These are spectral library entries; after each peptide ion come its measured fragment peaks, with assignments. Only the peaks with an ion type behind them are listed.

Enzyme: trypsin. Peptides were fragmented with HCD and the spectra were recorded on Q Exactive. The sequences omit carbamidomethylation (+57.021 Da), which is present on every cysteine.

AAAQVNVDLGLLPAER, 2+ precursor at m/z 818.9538
115.087 (12) a2
143.081 (30) b2
175.119 (42) y1
200.103 (37) internal-AQ
214.119 (30) b3
228.134 (22) internal-QV
271.141 (16) internal-AAQ
342.177 (35) b4
441.246 (12) b5
472.251 (100) y4
585.335 (26) y5
637.332 (11) b7-NH3
755.439 (66) y7
868.529 (51) y8
983.547 (72) y9
1196.656 (74) y11
1295.718 (36) y12
ID confidence: 0.99

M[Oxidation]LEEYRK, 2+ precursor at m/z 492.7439
129.102 (6) y1-H2O
136.075 (6) imm(Y)
147.113 (8) y1
197.128 (17) b2-CH4SO
233.131 (98) a2
261.127 (17) b2
303.213 (6) y2
326.171 (9) b3-CH4SO
353.678 (9) y5-H2O^2+
390.168 (9) b3
460.743 (37) precursor-CH4SO^2+
466.276 (39) y3
577.307 (7) y4-H2O
578.253 (11) internal-EEYR
595.318 (46) y4
706.351 (17) y5-H2O
707.339 (8) y5-NH3
724.361 (100) y5
837.443 (30) y6
ID confidence: 0.99